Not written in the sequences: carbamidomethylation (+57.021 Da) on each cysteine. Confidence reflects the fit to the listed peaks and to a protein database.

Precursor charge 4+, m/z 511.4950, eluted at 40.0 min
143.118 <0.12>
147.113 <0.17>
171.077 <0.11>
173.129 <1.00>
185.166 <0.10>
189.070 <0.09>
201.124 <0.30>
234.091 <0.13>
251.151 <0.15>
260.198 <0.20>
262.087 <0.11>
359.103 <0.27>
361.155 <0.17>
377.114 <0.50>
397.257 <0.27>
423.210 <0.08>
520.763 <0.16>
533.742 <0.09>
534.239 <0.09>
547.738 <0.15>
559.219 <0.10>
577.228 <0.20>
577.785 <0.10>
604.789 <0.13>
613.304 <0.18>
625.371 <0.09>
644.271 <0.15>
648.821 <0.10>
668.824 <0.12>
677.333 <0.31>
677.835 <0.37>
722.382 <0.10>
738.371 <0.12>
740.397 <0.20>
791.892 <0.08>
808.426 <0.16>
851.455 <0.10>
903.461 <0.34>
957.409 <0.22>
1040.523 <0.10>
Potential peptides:
1) SLCTDLGAANHYDLDHLK, probability 0.99
Molecular formula: C87H135N25O30S
Monoisotopic mass: 2041.9527 Da
Precursor error: -0.9 ppm
Matched intensity: 78%
Bond coverage: 14 of 17
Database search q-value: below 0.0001
Order not fixed by the main ion series: S1-L2, T4-D5, L14-D15
What each peak is: 147.113 [y1] | 173.129 [a2] | 201.124 [b2] | 234.091 [int(CT-CO)] | 251.151 [int(HL)] | 260.198 [y2] | 262.087 [int(CT)] | 359.103 [int(CTD-H2O)] | 361.155 [b3] | 377.114 [int(CTD)] | 397.257 [y3] | 520.763 [y8^2+] | 559.219 [b5-H2O] | 577.228 [b5] | 577.785 [y9^2+] | 604.789 [y10-NH3^2+] | 613.304 [y10^2+] | 625.371 [y5] | 648.821 [y11^2+] | 668.824 [y12-NH3^2+] | 677.333 [y12^2+] | 677.835 [y12^2+ isotope] | 722.382 [y6-H2O] | 740.397 [y6] | 903.461 [y7] | 1040.523 [y8]

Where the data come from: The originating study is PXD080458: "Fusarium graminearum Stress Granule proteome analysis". organism=Fusarium graminearum. The sample: extract: stress granule-enriched fraction. enzyme=trypsin. Instrument used: Q Exactive.